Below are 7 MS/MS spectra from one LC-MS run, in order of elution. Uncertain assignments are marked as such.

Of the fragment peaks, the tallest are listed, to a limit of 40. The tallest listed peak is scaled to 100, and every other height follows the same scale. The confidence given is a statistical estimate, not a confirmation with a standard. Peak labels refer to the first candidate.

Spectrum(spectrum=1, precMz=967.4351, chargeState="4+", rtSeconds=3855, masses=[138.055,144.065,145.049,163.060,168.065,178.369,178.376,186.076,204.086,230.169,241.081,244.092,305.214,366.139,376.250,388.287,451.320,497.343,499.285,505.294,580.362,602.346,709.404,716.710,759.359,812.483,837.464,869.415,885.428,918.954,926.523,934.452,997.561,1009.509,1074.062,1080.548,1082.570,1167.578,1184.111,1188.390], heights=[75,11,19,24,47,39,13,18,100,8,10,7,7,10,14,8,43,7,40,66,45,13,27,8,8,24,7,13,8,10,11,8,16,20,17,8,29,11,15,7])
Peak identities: y1 +K[TMTpro] = 451.320, y2 +E = 580.362, y3 +E = 709.404, y4 +Q = 837.464, y6 +GD = 1009.509, y7 +A = 1080.548, y8 +S = 1167.578, b1 +[TMTpro]-A = 376.250, b2 +E = 505.294, b3 +P = 602.346, b5 +PL = 812.483, b6 +N = 926.523, b7 +A = 997.561, ox HexNAc fragment = 138.055, ox HexNAc fragment = 144.065, ox HexNAc-2H2O = 168.065, ox HexNAc-H2O = 186.076, ox HexNAc = 204.086, ox HexHexNAc = 366.139, Y0++ = 1082.570, Y1++ = 1184.111, DQ internal = 244.092, whole tag = 305.214
Possible sequences:
#1 [TMTpro]-AEPPLN[Glycan:HexNAc2Hex8]ASAGDQEEK[TMTpro]: fairly confident
Share of listed intensity explained: 72%; Bonds covered: 12 of 14; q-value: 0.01; Source protein: Hypoxia up-regulated protein 1 (Hyou1, Q9JKR6)

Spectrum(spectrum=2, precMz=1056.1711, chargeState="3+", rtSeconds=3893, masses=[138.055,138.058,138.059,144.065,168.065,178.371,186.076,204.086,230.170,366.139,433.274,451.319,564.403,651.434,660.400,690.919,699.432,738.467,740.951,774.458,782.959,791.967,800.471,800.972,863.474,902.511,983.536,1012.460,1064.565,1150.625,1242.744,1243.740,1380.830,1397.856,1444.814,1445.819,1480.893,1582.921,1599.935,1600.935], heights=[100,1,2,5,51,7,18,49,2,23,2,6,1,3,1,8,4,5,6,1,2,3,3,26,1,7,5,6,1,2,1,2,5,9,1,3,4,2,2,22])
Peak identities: y1 +K[TMTpro] = 451.319, y2 +I = 564.403, y3 +S = 651.434, y4 +S = 738.467, b1 +[TMTpro]-Q = 433.274, b3 +NL = 660.400, ox HexNAc fragment = 138.055, ox HexNAc fragment = 144.065, ox HexNAc-2H2O = 168.065, ox HexNAc-H2O = 186.076, ox HexNAc = 204.086, ox HexHexNAc = 366.139, Y0++ = 699.432, Y1++ = 800.972, Y2++ = 902.511, Y3++ = 983.536, Y4++ = 1064.565, Y0 = 1397.856, Y1 = 1600.935
Possible sequences:
#1 [TMTpro]-QNLSSIK[TMTpro] with an N-glycan of about 1769 Da, composition not settled: fairly confident

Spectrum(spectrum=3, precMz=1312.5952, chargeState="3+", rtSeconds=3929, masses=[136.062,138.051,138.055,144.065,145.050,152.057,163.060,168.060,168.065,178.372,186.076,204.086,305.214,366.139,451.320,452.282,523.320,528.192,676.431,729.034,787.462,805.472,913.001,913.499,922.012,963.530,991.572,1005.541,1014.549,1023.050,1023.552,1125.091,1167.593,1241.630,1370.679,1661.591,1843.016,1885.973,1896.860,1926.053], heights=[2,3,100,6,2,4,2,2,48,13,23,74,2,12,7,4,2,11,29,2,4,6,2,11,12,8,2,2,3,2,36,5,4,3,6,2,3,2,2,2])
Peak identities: y1 +K[TMTpro] = 451.320, y3 +PQ = 676.431, y4 +E = 805.472, y6 +SV = 991.572, b1 +[TMTpro]-F = 452.282, b2 +A = 523.320, b8 = 1167.593, y4-H2O = 787.462, ox HexNAc fragment = 138.055, ox HexNAc fragment = 144.065, ox HexNAc-2H2O = 168.065, ox HexNAc-H2O = 186.076, ox HexNAc = 204.086, ox HexHexNAc = 366.139, ox Hex2HexNAc = 528.192, Y0++ = 922.012, Y1++ = 1023.552, Y2++ = 1125.091, Y0 = 1843.016, whole tag = 305.214
Possible sequences:
#1 [TMTpro]-FANNTSVEPQK[TMTpro], glycosylated (about 2093 Da of glycan, composition uncertain): fairly confident

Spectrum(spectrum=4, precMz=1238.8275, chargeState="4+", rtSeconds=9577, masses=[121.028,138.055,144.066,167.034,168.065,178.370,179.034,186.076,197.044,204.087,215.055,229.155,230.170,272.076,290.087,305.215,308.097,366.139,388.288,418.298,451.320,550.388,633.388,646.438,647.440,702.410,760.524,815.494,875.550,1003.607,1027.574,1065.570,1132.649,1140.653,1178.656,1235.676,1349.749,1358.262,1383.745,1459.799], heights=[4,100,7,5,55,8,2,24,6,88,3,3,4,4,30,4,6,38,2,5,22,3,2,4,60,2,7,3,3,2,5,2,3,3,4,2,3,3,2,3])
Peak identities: y1 +K[TMTpro] = 451.320, y2 +V = 550.388, y3 +P = 647.440, y4 +I = 760.524, y5 +D = 875.550, y6 +Q = 1003.607, y7 +E = 1132.649, b1 +[TMTpro]-L = 418.298, b3 +TN = 633.388, ox HexNAc fragment = 138.055, ox HexNAc fragment = 144.066, ox HexNAc-2H2O = 168.065, ox HexNAc-H2O = 186.076, ox HexNAc = 204.087, ox NeuGc-H2O = 290.087, ox NeuGc = 308.097, ox HexHexNAc = 366.139, Y0++ = 1358.262, Y1++ = 1459.799, whole tag = 305.215
Possible sequences:
#1 [TMTpro]-LTN[Glycan:HexNAc4Hex5NeuGc2]QTLGFSFAVEQDIPVK[TMTpro]: fairly confident
Share of listed intensity explained: 86%; Bonds covered: 9 of 18; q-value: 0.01; Source protein: Pregnancy zone protein (Pzp, Q61838)

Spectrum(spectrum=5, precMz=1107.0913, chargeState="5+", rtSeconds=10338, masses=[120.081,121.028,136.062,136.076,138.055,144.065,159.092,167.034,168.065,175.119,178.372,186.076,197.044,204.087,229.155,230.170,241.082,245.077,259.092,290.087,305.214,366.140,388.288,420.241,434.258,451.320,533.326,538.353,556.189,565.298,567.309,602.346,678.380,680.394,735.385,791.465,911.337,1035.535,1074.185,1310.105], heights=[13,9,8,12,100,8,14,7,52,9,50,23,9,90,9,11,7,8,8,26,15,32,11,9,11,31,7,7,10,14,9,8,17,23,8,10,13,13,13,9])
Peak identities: none
Possible sequences: unknown

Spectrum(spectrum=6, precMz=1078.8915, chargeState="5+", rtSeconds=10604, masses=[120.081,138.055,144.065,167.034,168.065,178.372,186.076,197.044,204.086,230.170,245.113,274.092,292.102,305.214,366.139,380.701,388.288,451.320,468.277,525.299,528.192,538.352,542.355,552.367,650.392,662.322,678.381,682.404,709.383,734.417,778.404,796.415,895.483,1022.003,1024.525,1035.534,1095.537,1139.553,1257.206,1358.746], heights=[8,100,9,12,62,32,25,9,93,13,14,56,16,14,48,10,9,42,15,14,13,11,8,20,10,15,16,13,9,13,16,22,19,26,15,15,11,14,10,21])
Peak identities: y1 +K[TMTpro] = 451.320, y2 +T = 552.367, b4 = 734.417, ox HexNAc fragment = 138.055, ox HexNAc fragment = 144.065, ox HexNAc-2H2O = 168.065, ox HexNAc-H2O = 186.076, ox HexNAc = 204.086, ox NeuAc-H2O = 274.092, ox NeuAc = 292.102, ox HexHexNAc = 366.139, ox Hex2HexNAc = 528.192, Y0++ = 1257.206, Y1++ = 1358.746, whole tag = 305.214
Possible sequences:
#1 [TMTpro]-LMNAPLYLAEWQNITK[TMTpro] with an N-glycan of about 2877 Da, composition not settled: fairly confident

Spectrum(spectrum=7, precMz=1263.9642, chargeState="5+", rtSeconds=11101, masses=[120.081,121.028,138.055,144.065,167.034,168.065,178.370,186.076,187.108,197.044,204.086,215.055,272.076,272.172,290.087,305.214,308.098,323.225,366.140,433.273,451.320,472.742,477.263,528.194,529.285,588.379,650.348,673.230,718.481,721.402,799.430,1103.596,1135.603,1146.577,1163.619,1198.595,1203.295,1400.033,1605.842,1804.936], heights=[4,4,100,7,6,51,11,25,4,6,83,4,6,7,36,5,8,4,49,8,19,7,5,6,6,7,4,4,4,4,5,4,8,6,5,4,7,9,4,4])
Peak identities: y1 +K[TMTpro] = 451.320, y2 +H = 588.379, y7 = 1103.596, b2 +[TMTpro]-GD = 477.263, b6++ = 472.742, b7++ +I = 529.285, b9++ +LE = 650.348, b12++ +GLQ = 799.430, ox HexNAc fragment = 138.055, ox HexNAc fragment = 144.065, ox HexNAc-2H2O = 168.065, ox HexNAc-H2O = 186.076, ox HexNAc = 204.086, ox NeuGc-H2O = 290.087, ox NeuGc = 308.098, ox HexHexNAc = 366.140, ox Hex2HexNAc = 528.194, Y0+++ = 1135.603, Y1+++ = 1203.295, imm. F = 120.081, whole tag = 305.214
Possible sequences:
#1 [TMTpro]-GDTHTQILEGLQFN[Glycan:HexNAc5Hex6NeuGc3]LTQTSEADIHK[TMTpro] picked at isotope +2: fairly confident
Share of listed intensity explained: 81%; Bonds covered: 8 of 24; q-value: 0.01

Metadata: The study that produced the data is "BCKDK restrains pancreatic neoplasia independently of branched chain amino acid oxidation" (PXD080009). The sample was taken from Mus musculus. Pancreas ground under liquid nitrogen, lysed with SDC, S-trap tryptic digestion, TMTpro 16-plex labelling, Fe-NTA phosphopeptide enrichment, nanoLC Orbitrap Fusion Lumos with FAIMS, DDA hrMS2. Recorded for this sample: material: pancreas tissue; extract: phosphopeptide enrichment (Fe-NTA). Digestion of the proteins employed trypsin. The fragmentation method was HCD, and the measurements were made on Orbitrap Fusion Lumos.